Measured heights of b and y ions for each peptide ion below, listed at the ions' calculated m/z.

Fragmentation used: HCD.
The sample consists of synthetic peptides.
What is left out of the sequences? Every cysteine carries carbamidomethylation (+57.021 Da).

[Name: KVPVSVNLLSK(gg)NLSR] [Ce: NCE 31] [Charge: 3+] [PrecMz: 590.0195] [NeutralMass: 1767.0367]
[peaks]
175.119 (60) y_1;
228.171 (160) b_2;
262.151 (90) y_2;
362.721 (60) b_7^2;
366.212 (30) y_5^2;
375.235 (60) y_3;
409.728 (130) y_6^2;
419.263 (60) b_8^2;
466.270 (70) y_7^2;
489.278 (200) y_4;
511.324 (30) b_5;
522.812 (30) y_8^2;
579.833 (30) y_9^2;
672.883 (140) y_11^2;
722.418 (60) y_12^2;
724.435 (210) b_7;
731.416 (150) y_5;
770.944 (1000) y_13^2;
818.448 (720) y_6;
820.478 (110) y_14^2;
837.519 (170) b_8;
931.532 (320) y_7;
950.603 (30) b_9;
1044.616 (90) y_8;
1158.659 (130) y_9;
1257.727 (30) y_10;
1344.759 (110) y_11

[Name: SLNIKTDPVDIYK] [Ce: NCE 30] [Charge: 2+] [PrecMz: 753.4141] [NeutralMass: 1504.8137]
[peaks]
147.113 (180) y_1;
201.123 (550) b_2;
310.176 (400) y_2;
423.260 (160) y_3;
538.287 (140) y_4;
539.793 (50) y_9^2;
556.345 (180) b_5;
596.335 (50) y_10^2;
637.356 (30) y_5;
653.356 (570) y_11^2;
657.393 (40) b_6;
709.898 (50) y_12^2;
734.408 (890) y_6;
772.420 (80) b_7;
849.435 (400) y_7;
950.483 (1000) y_8;
968.541 (30) b_9;
1078.578 (40) y_9;
1083.568 (50) b_10;
1196.652 (50) b_11;
1305.705 (130) y_11

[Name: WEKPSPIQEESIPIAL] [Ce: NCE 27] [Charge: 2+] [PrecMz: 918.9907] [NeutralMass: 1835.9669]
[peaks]
132.102 (20) y_1;
203.139 (80) y_2;
316.129 (50) b_2;
316.223 (20) y_3;
413.276 (1000) y_4;
444.224 (20) b_3;
526.360 (20) y_5;
541.277 (10) b_4;
548.277 (10) b_9^2;
612.798 (20) b_10^2;
628.309 (30) b_5;
656.314 (40) b_11^2;
712.856 (30) b_12^2;
761.383 (60) b_13^2;
817.925 (30) b_14^2;
838.446 (50) b_7;
853.443 (20) b_15^2;
966.504 (40) b_8;
1095.547 (20) b_9;
1224.589 (30) b_10;
1311.622 (60) b_11;
1424.706 (500) b_12;
1634.842 (20) b_14

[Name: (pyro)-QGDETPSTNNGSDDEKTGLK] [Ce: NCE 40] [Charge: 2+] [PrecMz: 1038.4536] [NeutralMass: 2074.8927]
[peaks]
147.113 (360) y_1;
169.061 (190) b_2;
260.197 (140) y_2;
284.088 (1000) b_3;
317.218 (410) y_3;
413.130 (270) b_4;
418.266 (780) y_4;
514.178 (440) b_5;
546.361 (470) y_5;
582.281 (30) y_11^2;
611.231 (30) b_6;
675.404 (500) y_6;
781.868 (60) y_15^2;
790.430 (320) y_7;
905.457 (140) y_8;
992.490 (160) y_9;
1049.511 (360) y_10;
1163.554 (240) y_11;
1277.597 (140) y_12;
1378.645 (100) y_13;
1465.677 (110) y_14;
1562.729 (140) y_15

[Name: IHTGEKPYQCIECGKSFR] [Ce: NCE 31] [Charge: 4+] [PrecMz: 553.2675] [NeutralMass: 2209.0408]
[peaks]
175.119 (172) y_1;
251.150 (737) b_2;
269.161 (30) y_4^2;
297.672 (61) y_5^2;
322.187 (40) y_2;
352.198 (71) b_3;
377.687 (141) y_6^2;
409.219 (192) y_3;
442.208 (71) y_7^2;
498.750 (51) y_8^2;
515.571 (212) y_12^3;
527.769 (51) b_9^2;
538.262 (81) b_5;
558.269 (101) y_13^3;
578.766 (121) y_9^2;
594.336 (212) y_5;
607.785 (111) b_10^2;
620.291 (263) y_15^3;
642.795 (81) y_10^2;
653.973 (1000) y_16^3;
679.317 (121) b_17^3;
699.660 (101) y_17^3;
728.848 (91) b_12^2;
754.366 (212) y_6;
772.853 (576) y_12^2;
836.900 (61) y_13^2;
883.409 (202) y_7;
980.456 (51) y_16^2;
996.493 (51) y_8;
1156.524 (40) y_9

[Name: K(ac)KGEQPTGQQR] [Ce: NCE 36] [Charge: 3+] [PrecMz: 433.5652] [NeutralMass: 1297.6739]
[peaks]
175.119 (390) y_1;
299.208 (260) b_2;
303.178 (270) y_2;
343.683 (110) y_6^2;
356.229 (100) b_3;
431.236 (200) y_3;
485.272 (320) b_4;
488.258 (1000) y_4;
589.305 (710) y_5;
613.330 (220) b_5;
686.358 (540) y_6

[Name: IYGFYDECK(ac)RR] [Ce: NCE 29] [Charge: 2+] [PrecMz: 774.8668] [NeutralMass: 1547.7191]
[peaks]
175.119 (410) y_1;
277.155 (230) b_2;
334.176 (320) b_3;
395.703 (1000) y_5^2;
453.217 (50) y_6^2;
636.793 (150) y_9^2;
661.356 (70) y_4;
718.325 (310) y_10^2;
790.399 (200) y_5